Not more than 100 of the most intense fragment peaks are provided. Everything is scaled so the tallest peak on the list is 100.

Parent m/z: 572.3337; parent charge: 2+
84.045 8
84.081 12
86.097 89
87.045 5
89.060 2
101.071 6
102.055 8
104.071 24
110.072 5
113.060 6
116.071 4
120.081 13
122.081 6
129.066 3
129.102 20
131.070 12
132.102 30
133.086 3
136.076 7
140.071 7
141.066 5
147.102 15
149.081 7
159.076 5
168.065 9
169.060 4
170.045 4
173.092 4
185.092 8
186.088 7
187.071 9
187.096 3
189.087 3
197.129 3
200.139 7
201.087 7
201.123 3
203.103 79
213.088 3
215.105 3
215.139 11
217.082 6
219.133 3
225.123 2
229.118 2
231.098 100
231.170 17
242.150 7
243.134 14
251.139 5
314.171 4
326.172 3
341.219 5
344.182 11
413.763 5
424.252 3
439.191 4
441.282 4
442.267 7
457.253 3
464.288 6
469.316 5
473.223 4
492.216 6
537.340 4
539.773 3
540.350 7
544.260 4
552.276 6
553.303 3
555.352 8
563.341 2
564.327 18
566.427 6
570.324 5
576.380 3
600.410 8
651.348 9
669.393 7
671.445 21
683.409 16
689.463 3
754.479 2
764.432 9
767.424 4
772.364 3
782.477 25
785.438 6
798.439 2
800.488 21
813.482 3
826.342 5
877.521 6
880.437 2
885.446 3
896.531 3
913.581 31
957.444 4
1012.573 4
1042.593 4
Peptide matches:
1) TELEAKLQVL - very strong, 99%
PTMs: none; Calculated mass: 1142.6547 Da; Precursor error: -1.6 ppm; Matched intensity: 60%; Bonds covered: 7 of 9; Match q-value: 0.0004; From protein: Cytohesin-interacting protein (CYTIP, O60759); Protein positions: 172-181; Taxon: Homo sapiens; Residues whose order the peaks leave open: T1-E2, K6-L7
Peak assignments: 84.045 imm. E-H2O; 84.081 imm. K-NH3; 86.097 imm. L/I; 101.071 imm. Q; 102.055 imm. E; 132.102 y1; 173.092 int(EA-CO); 200.139 int(AK); 201.087 int(EA); 203.103 a2; 213.088 b2-H2O; 215.139 int(EL-CO); 225.123 int(EL-H2O); 231.098 b2; 231.170 y2; 242.150 int(LQ); 243.134 int(EL); 314.171 int(LEA); 326.172 b3-H2O; 341.219 y3-H2O; 344.182 b3; 441.282 int(AKLQ); 442.267 int(LEAK); 457.253 b8++; 469.316 int(KLQV); 473.223 b4; 544.260 b5; 600.410 y5; 671.445 y6; 767.424 b7-H2O; 782.477 y7-H2O; 785.438 b7; 800.488 y7; 913.581 y8; 1012.573 b9

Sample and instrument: Sampled organism(s): Homo sapiens. Recorded for this sample: strain: HMy2.C1R transfected with HLA-B*40:02; material: B lymphoblastoid cells; extract: HLA class I-bound peptides (W6/32 immunoaffinity, acid elution). Data were acquired on peptides that had not been treated with a protease. The instrument in this experiment was Q Exactive; ions were fragmented by HCD.